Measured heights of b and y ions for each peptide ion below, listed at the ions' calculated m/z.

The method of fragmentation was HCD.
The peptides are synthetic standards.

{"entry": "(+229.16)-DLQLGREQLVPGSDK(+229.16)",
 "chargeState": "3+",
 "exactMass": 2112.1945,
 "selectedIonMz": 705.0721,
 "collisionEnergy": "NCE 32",
 "msms": [[345.197, 14, "b(1)"], [366.708, 27, "y(5) 2+"], [376.276, 35, "y(1)"], [416.242, 2, "y(6) 2+"], [456.777, 8, "b(6) 2+"], [458.281, 5, "b(2)"], [491.303, 3, "y(2)"], [521.298, 7, "b(7) 2+"], [578.335, 4, "y(3)"], [585.327, 16, "b(8) 2+"], [586.340, 10, "b(3)"], [635.356, 12, "y(4)"], [641.869, 40, "b(9) 2+"], [691.404, 80, "b(10) 2+"], [707.896, 6, "y(11) 2+"], [732.409, 100, "y(5)"], [739.930, 3, "b(11) 2+"], [756.445, 3, "b(5)"], [764.438, 6, "y(12) 2+"], [768.441, 2, "b(12) 2+"], [811.957, 2, "b(13) 2+"], [828.468, 8, "y(13) 2+"], [831.477, 8, "y(6)"], [869.470, 31, "b(14) 2+"], [885.010, 23, "y(14) 2+"], [944.561, 3, "y(7)"], [1072.620, 2, "y(8)"], [1169.648, 1, "b(8)"], [1282.732, 4, "b(9)"], [1381.800, 15, "b(10)"]]}

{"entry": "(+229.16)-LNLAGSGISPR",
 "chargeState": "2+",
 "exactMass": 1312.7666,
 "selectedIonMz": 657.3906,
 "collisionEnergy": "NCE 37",
 "msms": [[175.119, 13, "y(1)"], [272.172, 25, "y(2)"], [343.254, 53, "b(1)"], [359.204, 7, "y(3)"], [457.297, 54, "b(2)"], [529.309, 12, "y(5)"], [570.381, 39, "b(3)"], [616.341, 5, "y(6)"], [641.418, 33, "b(4)"], [673.363, 29, "y(7)"], [698.440, 25, "b(5)"], [744.400, 57, "y(8)"], [785.472, 17, "b(6)"], [842.493, 100, "b(7)"], [857.484, 33, "y(9)"], [955.577, 45, "b(8)"], [971.527, 99, "y(10)"], [1042.609, 39, "b(9)"], [1139.662, 19, "b(10)"]]}

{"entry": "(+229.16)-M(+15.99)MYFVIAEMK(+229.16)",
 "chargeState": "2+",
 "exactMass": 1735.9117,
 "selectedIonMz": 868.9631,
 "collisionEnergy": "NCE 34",
 "msms": [[376.276, 67, "y(1)"], [377.206, 25, "b(1)"], [507.316, 72, "y(2)"], [508.246, 18, "b(2)"], [636.359, 51, "y(3)"], [671.309, 24, "b(3)"], [707.396, 100, "y(4)"], [818.378, 27, "b(4)"], [820.480, 69, "y(5)"], [917.446, 30, "b(5)"], [919.548, 44, "y(6)"], [1030.530, 15, "b(6)"], [1066.617, 33, "y(7)"], [1229.680, 23, "y(8)"], [1360.721, 27, "y(9)"]]}

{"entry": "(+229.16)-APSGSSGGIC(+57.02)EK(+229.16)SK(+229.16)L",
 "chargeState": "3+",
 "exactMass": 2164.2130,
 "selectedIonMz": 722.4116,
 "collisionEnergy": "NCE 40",
 "msms": [[301.207, 100, "b(1)"], [398.260, 3, "b(2)"], [467.328, 10, "y(4) 2+"], [485.292, 6, "b(3)"], [489.360, 10, "y(2)"], [531.850, 5, "y(5) 2+"], [542.314, 7, "b(4)"], [576.392, 17, "y(3)"], [611.865, 12, "y(6) 2+"], [629.346, 5, "b(5)"], [668.407, 2, "y(7) 2+"], [696.918, 4, "y(8) 2+"], [716.378, 4, "b(6)"], [725.429, 9, "y(9) 2+"], [768.945, 8, "y(10) 2+"], [773.399, 5, "b(7)"], [795.422, 4, "b(12) 2+"], [812.461, 5, "y(11) 2+"], [830.421, 14, "b(8)"], [838.938, 4, "b(13) 2+"], [840.971, 9, "y(12) 2+"], [884.487, 13, "y(13) 2+"], [933.014, 51, "y(14) 2+"], [943.505, 5, "b(9)"], [1062.692, 3, "y(5)"], [1222.723, 8, "y(6)"], [1232.578, 3, "b(11)"], [1449.850, 2, "y(9)"]]}

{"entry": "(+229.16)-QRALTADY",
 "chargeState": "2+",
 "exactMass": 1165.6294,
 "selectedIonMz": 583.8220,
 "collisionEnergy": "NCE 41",
 "msms": [[182.081, 76, "y(1)"], [297.108, 42, "y(2)"], [349.729, 18, "b(4) 2+"], [358.229, 30, "b(1)"], [400.253, 42, "b(5) 2+"], [435.772, 36, "b(6) 2+"], [493.285, 100, "b(7) 2+"], [514.330, 18, "b(2)"], [585.367, 10, "b(3)"], [698.451, 10, "b(4)"], [799.499, 12, "b(5)"], [985.563, 16, "b(7)"]]}

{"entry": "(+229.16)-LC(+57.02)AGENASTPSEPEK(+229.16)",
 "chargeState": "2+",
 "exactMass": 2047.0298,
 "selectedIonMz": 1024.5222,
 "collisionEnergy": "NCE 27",
 "msms": [[343.254, 22, "b(1)"], [376.276, 35, "y(1)"], [503.285, 14, "b(2)"], [505.318, 2, "y(2)"], [574.322, 13, "b(3)"], [602.371, 100, "y(3)"], [631.344, 5, "b(4)"], [731.414, 5, "y(4)"], [760.386, 14, "b(5)"], [818.446, 2, "y(5)"], [853.399, 2, "y(14) 2+"], [874.429, 10, "b(6)"], [915.498, 57, "y(6)"], [945.466, 14, "b(7)"], [1032.498, 12, "b(8)"], [1103.578, 10, "y(8)"], [1133.546, 26, "b(9)"], [1174.615, 5, "y(9)"], [1288.658, 6, "y(10)"], [1317.631, 2, "b(11)"], [1446.673, 15, "b(12)"], [1474.722, 2, "y(12)"], [1545.759, 2, "y(13)"], [1672.769, 2, "b(14)"], [1705.790, 2, "y(14)"]]}

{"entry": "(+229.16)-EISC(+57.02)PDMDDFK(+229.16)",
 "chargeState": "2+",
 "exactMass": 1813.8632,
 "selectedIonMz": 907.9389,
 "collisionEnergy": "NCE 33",
 "msms": [[359.213, 81, "b(1)"], [376.276, 33, "y(1)"], [472.297, 48, "b(2)"], [523.344, 100, "y(2)"], [548.763, 3, "y(7) 2+"], [559.329, 30, "b(3)"], [628.778, 2, "y(8) 2+"], [638.371, 45, "y(3)"], [719.360, 39, "b(4)"], [753.398, 12, "y(4)"], [884.439, 32, "y(5)"], [931.439, 34, "b(6)"], [999.465, 3, "y(6)"], [1062.480, 3, "b(7)"], [1096.518, 38, "y(7)"], [1177.507, 18, "b(8)"], [1256.549, 10, "y(8)"], [1292.534, 25, "b(9)"], [1343.581, 17, "y(9)"], [1439.602, 4, "b(10)"], [1456.665, 9, "y(10)"]]}

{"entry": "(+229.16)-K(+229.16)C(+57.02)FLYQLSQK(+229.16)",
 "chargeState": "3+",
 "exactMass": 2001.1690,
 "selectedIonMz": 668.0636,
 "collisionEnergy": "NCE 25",
 "msms": [[374.233, 6, "b(2) 2+"], [376.276, 20, "y(1)"], [447.767, 11, "b(3) 2+"], [498.290, 8, "y(6) 2+"], [504.309, 54, "b(4) 2+"], [585.841, 50, "b(5) 2+"], [591.366, 73, "y(3)"], [649.870, 100, "b(6) 2+"], [704.450, 40, "y(4)"], [706.412, 95, "b(7) 2+"], [749.928, 35, "b(8) 2+"], [813.958, 14, "b(9) 2+"], [832.509, 21, "y(5)"], [995.572, 19, "y(6)"], [1007.611, 8, "b(4)"], [1255.725, 4, "y(8)"]]}

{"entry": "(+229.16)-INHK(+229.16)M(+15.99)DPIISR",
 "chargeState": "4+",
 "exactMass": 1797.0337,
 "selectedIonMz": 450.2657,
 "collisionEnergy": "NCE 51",
 "msms": [[175.119, 44, "y(1)"], [262.151, 18, "y(2)"], [297.682, 9, "b(3) 2+"], [317.876, 3, "b(4) 3+"], [343.254, 53, "b(1)"], [375.235, 24, "y(3)"], [457.297, 100, "b(2)"], [476.311, 3, "b(4) 2+"], [488.319, 11, "y(4)"], [585.372, 35, "y(5)"], [594.356, 7, "b(3)"]]}

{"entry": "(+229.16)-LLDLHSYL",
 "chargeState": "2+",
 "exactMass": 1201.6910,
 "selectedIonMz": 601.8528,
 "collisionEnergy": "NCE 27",
 "msms": [[295.165, 8, "y(2)"], [343.254, 2, "b(1)"], [382.197, 5, "y(3)"], [411.258, 55, "b(5) 2+"], [454.774, 100, "b(6) 2+"], [519.256, 6, "y(4)"], [536.305, 27, "b(7) 2+"], [571.365, 53, "b(3)"], [632.340, 18, "y(5)"], [684.449, 34, "b(4)"], [821.508, 15, "b(5)"], [908.540, 5, "b(6)"]]}

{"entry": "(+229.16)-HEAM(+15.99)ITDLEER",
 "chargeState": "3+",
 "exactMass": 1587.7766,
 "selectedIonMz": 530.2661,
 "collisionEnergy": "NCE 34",
 "msms": [[175.119, 9, "y(1)"], [184.118, 1, "b(1) 2+"], [248.639, 17, "b(2) 2+"], [284.158, 58, "b(3) 2+"], [304.162, 15, "y(2)"], [357.676, 100, "b(4) 2+"], [367.229, 13, "b(1)"], [381.685, 1, "y(6) 2+"], [414.218, 4, "b(5) 2+"], [433.204, 8, "y(3)"], [464.742, 3, "b(6) 2+"], [496.272, 13, "b(2)"], [522.255, 5, "b(7) 2+"], [546.288, 22, "y(4)"], [567.309, 24, "b(3)"], [661.315, 26, "y(5)"], [714.344, 16, "b(4)"], [762.363, 38, "y(6)"], [827.428, 2, "b(5)"], [875.447, 13, "y(7)"]]}

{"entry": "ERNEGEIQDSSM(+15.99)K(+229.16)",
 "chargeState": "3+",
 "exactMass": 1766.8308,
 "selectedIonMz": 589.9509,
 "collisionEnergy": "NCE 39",
 "msms": [[262.159, 5, "y(2) 2+"], [286.151, 3, "b(2)"], [305.675, 8, "y(3) 2+"], [349.191, 2, "y(4) 2+"], [358.154, 4, "b(6) 2+"], [376.276, 48, "y(1)"], [400.194, 2, "b(3)"], [523.311, 21, "y(2)"], [529.237, 9, "b(4)"], [586.258, 11, "b(5)"], [610.343, 16, "y(3)"], [697.375, 8, "y(4)"], [715.301, 100, "b(6)"], [812.402, 17, "y(5)"], [828.385, 28, "b(7)"], [940.461, 2, "y(6)"], [956.443, 8, "b(8)"], [1071.470, 8, "b(9)"], [1158.502, 1, "b(10)"]]}